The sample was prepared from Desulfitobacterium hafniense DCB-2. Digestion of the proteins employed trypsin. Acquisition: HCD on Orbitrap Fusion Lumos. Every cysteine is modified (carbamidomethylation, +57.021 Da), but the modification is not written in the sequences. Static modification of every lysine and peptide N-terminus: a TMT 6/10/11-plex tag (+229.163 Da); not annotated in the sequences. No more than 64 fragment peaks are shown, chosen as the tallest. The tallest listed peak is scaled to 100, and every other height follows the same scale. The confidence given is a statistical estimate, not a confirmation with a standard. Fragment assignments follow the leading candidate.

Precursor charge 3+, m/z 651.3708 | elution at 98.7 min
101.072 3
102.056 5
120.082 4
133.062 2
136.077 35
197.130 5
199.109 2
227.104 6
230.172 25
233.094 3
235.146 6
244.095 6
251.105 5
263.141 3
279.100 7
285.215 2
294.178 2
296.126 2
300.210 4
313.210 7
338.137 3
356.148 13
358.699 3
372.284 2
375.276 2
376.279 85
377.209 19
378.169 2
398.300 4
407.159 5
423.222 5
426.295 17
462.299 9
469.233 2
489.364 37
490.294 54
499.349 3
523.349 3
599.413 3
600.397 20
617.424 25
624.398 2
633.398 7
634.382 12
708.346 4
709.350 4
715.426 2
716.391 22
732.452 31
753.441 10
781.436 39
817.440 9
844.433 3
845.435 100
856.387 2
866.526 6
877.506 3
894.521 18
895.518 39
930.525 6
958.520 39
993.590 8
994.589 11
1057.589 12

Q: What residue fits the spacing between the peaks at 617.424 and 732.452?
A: The difference is 115.028, which corresponds to aspartate (D), residue mass 115.027.

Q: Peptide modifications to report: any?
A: Yes. Reportable: oxidation on M1.

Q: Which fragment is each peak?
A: 376.279 [y1 +K], 489.364 [y2 +I], 617.424 [y3 +Q], 732.452 [y4 +D], 895.518 [y5 +Y], 994.589 [y6 +V], 377.209 [b1 +M[Oxidation]], 490.294 [b2 +I], 716.391 [b4 +PE], 845.435 [b5 +E], 958.520 [b6 +I], 1057.589 [b7 +V], 599.413 [y3-H2O], 600.397 [y3-NH3], 715.426 [y4-NH3], 877.506 [y5-H2O], 426.295 [b2-CH4SO], 523.349 [b3-CH4SO], 781.436 [b5-CH4SO], 894.521 [b6-CH4SO], 993.590 [b7-CH4SO], 462.299 [a2], 817.440 [a5], 930.525 [a6], 199.109 [internal-PE-CO], 227.104 [internal-PE], 235.146 [internal-VY-CO], 244.095 [internal-DQ], 251.105 [internal-YD-CO], 263.141 [internal-VY], 279.100 [internal-YD], 338.137 [internal-PEE-H2O], 356.148 [internal-PEE], 378.169 [internal-VYD], 407.159 [internal-YDQ], 469.233 [internal-IPEE], 101.072 [immonium Q], 102.056 [immonium E], 136.077 [immonium Y], 230.172 [cleaved tag]

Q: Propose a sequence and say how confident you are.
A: M[Oxidation]IPEEIVYDQIK
Est. probability: 0.99

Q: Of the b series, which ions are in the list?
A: b1, b2, b4, b5, b6 and b7.

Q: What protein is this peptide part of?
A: tRNA uridine 5-carboxymethylaminomethyl modification enzyme MnmG (mnmG, B8G0L2), residues 575 to 586.

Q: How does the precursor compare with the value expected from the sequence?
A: Calculated m/z 651.3653 implies an error of +8.4 ppm.